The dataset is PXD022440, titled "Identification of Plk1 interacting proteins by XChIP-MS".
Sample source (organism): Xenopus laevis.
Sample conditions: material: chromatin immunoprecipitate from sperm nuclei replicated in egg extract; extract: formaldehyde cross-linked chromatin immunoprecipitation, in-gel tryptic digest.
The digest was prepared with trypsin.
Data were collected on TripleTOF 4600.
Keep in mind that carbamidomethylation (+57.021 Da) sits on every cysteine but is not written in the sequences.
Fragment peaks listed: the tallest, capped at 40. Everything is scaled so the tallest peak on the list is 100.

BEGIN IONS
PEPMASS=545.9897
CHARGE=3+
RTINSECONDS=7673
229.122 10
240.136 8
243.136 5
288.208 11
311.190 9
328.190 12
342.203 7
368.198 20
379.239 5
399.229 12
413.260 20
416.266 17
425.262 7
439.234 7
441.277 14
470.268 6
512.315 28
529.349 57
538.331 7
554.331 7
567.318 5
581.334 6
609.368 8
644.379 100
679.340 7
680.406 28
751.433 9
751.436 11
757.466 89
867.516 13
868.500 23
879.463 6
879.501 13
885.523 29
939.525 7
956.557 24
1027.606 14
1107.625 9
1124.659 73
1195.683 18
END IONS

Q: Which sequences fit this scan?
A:
  VVEIAPAAQLDLQLR | 99%

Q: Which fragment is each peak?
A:
VE internal	229.122
APA internal	240.136
EI internal	243.136
y2	288.208
b3	328.190
PAAQ internal	368.198
y6++	379.239
y3	416.266
b4	441.277
y8-NH3++	470.268
b5	512.315
y4	529.349
b6	609.368
y5	644.379
b7	680.406
b8	751.436
y6	757.466
y7-H2O	867.516
y7-NH3	868.500
b9	879.501
y7	885.523
y8-NH3	939.525
y8	956.557
y9	1027.606
b11	1107.625
y10	1124.659
y11	1195.683